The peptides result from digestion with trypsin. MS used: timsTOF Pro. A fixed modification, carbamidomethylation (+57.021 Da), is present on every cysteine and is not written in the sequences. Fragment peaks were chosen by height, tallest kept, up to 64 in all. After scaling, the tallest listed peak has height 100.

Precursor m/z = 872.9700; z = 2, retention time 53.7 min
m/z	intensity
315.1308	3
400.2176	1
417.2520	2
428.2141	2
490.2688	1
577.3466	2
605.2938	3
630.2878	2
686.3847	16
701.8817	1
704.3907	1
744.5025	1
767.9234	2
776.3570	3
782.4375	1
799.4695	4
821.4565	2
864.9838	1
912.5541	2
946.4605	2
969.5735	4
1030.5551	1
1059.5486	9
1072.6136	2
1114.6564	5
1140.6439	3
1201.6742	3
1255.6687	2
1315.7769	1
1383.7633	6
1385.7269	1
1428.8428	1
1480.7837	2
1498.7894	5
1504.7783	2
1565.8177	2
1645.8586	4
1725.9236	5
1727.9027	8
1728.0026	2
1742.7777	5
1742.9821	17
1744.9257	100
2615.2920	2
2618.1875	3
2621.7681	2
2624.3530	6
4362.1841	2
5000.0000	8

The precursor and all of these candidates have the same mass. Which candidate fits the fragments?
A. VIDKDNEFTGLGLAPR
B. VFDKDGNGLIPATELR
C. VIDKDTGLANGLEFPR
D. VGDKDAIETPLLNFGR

B - VFDKDGNGLIPATELR. Matched b and y ions: 1 for A, 14 for B, 1 for C and 2 for D.

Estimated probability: 99%
Annotated peaks:
  686.3847 y_6
  799.4695 y_7
  912.5541 y_8
  969.5735 y_9
  1140.6439 y_11
  1255.6687 y_12
  1383.7633 y_13
  1498.7894 y_14
  1645.8586 y_15
  490.2688 b_4
  605.2938 b_5
  776.3570 b_7
  946.4605 b_9
  1059.5486 b_10
  400.2176 y_3-NH3
  782.4375 y_7-NH3
  1480.7837 y_14-H2O
  1744.9257 p